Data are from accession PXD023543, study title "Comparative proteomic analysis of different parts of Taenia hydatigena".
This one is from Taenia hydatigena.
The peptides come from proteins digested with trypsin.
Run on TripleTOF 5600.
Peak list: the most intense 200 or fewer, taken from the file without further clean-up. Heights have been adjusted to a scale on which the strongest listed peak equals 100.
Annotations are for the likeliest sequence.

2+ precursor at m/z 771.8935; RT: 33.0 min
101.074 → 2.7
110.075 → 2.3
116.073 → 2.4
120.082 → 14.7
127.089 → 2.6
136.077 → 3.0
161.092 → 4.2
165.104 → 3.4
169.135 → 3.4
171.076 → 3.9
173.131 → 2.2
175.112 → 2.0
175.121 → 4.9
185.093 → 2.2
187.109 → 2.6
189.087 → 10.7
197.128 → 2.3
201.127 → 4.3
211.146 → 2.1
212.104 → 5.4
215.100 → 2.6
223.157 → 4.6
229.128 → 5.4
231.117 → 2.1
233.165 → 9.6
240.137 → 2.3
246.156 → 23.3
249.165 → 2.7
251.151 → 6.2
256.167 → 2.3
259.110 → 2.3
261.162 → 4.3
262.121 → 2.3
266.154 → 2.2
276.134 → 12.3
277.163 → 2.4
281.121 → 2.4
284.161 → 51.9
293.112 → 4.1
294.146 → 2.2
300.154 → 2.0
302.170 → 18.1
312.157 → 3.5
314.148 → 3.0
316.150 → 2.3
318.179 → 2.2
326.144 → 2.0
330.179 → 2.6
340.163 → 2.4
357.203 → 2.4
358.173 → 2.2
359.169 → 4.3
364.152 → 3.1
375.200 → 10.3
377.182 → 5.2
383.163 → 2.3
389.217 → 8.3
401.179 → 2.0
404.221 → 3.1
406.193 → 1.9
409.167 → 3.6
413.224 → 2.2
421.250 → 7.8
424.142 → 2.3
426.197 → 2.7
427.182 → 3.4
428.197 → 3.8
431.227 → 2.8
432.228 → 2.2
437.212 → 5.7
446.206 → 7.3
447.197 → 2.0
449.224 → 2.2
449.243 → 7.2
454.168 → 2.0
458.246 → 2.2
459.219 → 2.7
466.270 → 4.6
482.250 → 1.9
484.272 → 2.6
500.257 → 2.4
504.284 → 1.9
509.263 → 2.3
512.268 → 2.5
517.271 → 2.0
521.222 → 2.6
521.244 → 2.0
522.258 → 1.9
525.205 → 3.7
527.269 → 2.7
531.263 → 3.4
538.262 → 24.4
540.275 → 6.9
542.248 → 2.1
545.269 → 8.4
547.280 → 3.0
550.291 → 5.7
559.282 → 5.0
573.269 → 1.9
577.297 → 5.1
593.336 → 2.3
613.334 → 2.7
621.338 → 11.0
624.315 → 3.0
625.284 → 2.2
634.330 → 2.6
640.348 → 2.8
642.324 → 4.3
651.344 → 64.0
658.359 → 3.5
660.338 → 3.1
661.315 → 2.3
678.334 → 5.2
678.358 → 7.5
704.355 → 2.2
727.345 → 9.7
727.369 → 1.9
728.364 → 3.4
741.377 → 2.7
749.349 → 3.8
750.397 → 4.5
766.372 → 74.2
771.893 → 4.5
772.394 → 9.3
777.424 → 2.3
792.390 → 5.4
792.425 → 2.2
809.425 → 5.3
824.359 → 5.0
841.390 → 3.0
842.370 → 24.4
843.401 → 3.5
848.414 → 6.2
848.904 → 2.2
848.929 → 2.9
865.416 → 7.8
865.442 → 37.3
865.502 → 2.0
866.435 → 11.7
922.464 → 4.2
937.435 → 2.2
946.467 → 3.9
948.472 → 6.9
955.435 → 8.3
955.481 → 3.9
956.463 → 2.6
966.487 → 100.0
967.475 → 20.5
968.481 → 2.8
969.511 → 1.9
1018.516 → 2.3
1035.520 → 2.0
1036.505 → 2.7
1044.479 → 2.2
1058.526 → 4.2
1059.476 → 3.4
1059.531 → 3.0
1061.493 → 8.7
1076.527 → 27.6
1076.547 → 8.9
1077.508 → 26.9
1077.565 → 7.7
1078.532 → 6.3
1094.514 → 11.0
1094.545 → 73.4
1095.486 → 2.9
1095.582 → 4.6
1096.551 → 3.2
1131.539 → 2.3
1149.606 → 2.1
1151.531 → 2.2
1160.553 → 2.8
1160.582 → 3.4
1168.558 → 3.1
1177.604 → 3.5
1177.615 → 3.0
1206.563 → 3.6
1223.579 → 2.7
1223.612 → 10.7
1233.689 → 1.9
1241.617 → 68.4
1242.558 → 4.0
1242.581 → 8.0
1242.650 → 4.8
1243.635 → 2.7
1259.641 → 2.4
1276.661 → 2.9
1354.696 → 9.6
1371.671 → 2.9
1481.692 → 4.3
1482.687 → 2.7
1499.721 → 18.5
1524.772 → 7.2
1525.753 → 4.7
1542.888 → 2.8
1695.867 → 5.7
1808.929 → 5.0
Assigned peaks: y8 at 966.487, y6 at 766.372, y9 at 1094.545, y10 at 1241.617, y5 at 651.344, b3-H2O at 284.161, y7 at 865.442, y9-NH3 at 1077.508, y4 at 538.262, y2 at 246.156, b3 at 302.170, F immonium at 120.082, FQ internal at 276.134, y10-H2O at 1223.612, b2 at 189.087, y3 at 375.200, y11 at 1354.696, y9-H2O at 1076.547, LFQ internal at 389.217, b4 at 449.243, y8-H2O at 948.472, y7-NH3 at 848.414, y2-NH3 at 229.128, FQT internal at 377.182, b5 at 577.297, b5-H2O at 559.282, y1 at 175.121, precursor++ at 771.893, FQT-H2O internal at 359.169, a2 at 161.092, YE internal at 293.112, b2-H2O at 171.076, y6-NH3 at 749.349, b6-H2O at 660.338, YEA internal at 364.152, Y immonium at 136.077, b4-H2O at 431.227, DLYE internal at 521.222, b6-NH3 at 661.315, b7 at 777.424, TVD internal at 316.150, y3-NH3 at 358.173
Matches:
* TSLFQTVDLYEAR: 99%
Mods: none
Share of listed intensity explained: 54%
Backbone bonds with an ion: 11 of 12
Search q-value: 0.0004